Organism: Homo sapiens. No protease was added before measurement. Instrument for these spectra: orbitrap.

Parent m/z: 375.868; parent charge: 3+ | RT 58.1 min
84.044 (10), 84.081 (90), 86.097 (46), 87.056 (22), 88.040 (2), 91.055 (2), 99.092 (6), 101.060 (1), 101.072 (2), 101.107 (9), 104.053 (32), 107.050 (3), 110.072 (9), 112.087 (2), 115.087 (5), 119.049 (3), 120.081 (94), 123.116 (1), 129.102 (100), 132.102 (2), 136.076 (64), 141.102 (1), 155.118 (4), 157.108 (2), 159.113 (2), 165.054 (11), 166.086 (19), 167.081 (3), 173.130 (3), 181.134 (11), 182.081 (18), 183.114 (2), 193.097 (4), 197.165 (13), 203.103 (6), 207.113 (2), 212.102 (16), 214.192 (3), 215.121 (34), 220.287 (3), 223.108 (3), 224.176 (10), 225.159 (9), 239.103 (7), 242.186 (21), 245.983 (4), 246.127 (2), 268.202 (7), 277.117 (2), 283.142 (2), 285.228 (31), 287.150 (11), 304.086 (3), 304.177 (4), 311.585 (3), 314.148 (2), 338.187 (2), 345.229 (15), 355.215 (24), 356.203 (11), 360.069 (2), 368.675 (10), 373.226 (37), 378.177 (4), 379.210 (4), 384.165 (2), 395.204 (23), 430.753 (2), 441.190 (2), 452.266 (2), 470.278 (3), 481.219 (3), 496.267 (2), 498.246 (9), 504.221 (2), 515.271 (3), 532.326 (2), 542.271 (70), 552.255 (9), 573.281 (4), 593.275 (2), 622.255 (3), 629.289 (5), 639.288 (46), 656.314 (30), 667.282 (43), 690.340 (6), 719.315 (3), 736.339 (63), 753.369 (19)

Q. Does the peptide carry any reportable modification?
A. No, there is none to report.

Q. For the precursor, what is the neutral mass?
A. Using (m/z − 1.00728) × 3, the mass is 1124.582 Da.

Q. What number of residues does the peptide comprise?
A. The peptide has 9 residues.

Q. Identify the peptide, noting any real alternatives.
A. KIMPNFRGY, probability 0.99

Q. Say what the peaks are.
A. 182.081 -> y1 | 239.103 -> y2 | 395.204 -> y3 | 542.271 -> y4 | 656.314 -> y5 | 753.369 -> y6 | 242.186 -> b2 | 373.226 -> b3 | 470.278 -> b4 | 378.177 -> y3-17 | 639.288 -> y5-17 | 736.339 -> y6-17 | 368.675 -> y6-17^2 | 224.176 -> b2-18 | 225.159 -> b2-17 | 355.215 -> b3-18 | 356.203 -> b3-17 | 452.266 -> b4-18 | 101.107 -> a1 | 214.192 -> a2 | 345.229 -> a3 | 212.102 -> int. PN | 304.177 -> int. FR | 515.271 -> int. PNFR | 84.081 -> imm K-17 | 86.097 -> imm L/I | 87.056 -> imm N | 104.053 -> imm M | 112.087 -> imm R-17 | 120.081 -> imm F | 136.076 -> imm Y

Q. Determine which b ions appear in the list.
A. b2, b3 and b4.

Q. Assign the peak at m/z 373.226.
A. The peak at m/z 373.226 comes from b3, that is, the first 3 residues (KIM), charge 1+.

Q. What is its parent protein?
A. Ubiquitin carboxyl-terminal hydrolase 3 (USP3, Q9Y6I4), residues 248 to 256.